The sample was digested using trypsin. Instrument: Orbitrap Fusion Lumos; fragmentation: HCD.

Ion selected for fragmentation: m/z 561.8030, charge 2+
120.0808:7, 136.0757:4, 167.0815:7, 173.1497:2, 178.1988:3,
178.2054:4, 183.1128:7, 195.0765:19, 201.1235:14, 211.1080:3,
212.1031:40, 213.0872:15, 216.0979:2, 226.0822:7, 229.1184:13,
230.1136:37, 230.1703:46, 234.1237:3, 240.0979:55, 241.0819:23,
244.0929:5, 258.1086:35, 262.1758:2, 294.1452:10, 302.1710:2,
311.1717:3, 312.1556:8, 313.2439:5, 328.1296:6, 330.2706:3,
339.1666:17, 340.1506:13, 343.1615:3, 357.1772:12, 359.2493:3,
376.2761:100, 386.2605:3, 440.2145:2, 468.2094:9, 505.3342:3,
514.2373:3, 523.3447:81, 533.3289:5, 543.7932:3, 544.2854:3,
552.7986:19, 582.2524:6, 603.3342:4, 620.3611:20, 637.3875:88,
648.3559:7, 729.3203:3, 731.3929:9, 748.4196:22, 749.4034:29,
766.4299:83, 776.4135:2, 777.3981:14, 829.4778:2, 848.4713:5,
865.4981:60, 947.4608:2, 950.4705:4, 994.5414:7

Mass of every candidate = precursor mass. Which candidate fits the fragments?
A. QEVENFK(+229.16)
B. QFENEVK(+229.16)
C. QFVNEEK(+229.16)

Candidate A: QEVENFK(+229.16). Ion matches (b and y): 8 for A, 2 for B and 2 for C.

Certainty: very high
Fragment matches:
376.2761 y1
523.3447 y2
637.3875 y3
766.4299 y4
865.4981 y5
994.5414 y6
258.1086 b2
357.1772 b3
359.2493 y1-17
505.3342 y2-18
620.3611 y3-17
748.4196 y4-18
749.4034 y4-17
848.4713 y5-17
240.0979 b2-18
241.0819 b2-17
339.1666 b3-18
340.1506 b3-17
468.2094 b4-18
582.2524 b5-18
729.3203 b6-18
230.1136 a2
552.7986 parent-18(2+)
201.1235 EV-28 internal
211.1080 EV-18 internal
216.0979 EN-28 internal
226.0822 EN-18 internal
229.1184 EV internal
244.0929 EN internal
343.1615 VEN internal
120.0808 F immonium
230.1703 intact tag